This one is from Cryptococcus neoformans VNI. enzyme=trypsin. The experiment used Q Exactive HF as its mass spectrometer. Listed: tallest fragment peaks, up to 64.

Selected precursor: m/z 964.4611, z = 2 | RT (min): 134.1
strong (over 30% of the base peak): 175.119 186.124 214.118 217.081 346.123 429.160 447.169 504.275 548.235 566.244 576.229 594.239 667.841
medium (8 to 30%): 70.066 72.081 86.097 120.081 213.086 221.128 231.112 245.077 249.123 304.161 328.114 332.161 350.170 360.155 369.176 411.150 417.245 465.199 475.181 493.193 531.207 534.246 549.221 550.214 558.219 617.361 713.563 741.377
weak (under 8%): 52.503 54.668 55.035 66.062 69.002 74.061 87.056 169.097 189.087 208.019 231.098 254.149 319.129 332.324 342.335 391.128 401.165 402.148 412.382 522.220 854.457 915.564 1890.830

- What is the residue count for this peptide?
  17 residues long.

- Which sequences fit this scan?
    TDETFPAGFMDVISIER | 99%

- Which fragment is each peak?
  70.066 (imm. P), 72.081 (imm. V), 74.061 (a1), 86.097 (imm. L/I), 120.081 (imm. F), 169.097 (int(PA)), 175.119 (y1), 189.087 (a2), 213.086 (int(ET-H2O)), 217.081 (b2), 221.128 (int(TF-CO)), 231.098 (int(ET)), 231.112 (int(TF-H2O)), 245.077 (int(DE)), 249.123 (int(TF)), 304.161 (y2), 328.114 (b3-H2O), 346.123 (b3), 417.245 (y3), 429.160 (b4-H2O), 447.169 (b4), 493.193 (int(DETF)), 504.275 (y4), 566.244 (a5), 576.229 (b5-H2O), 594.239 (b5), 617.361 (y5), 667.841 (y12++), 741.377 (y13++)

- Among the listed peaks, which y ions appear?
  y1, y2, y3, y4, y5, y12 and y13.

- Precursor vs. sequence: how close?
  The expected m/z is 964.4589, making the error +2.2 ppm.

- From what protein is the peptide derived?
  40S ribosomal protein S4 (CNAG_00640, J9VF99), residues 78 to 94.

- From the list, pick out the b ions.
  b2, b3, b4 and b5.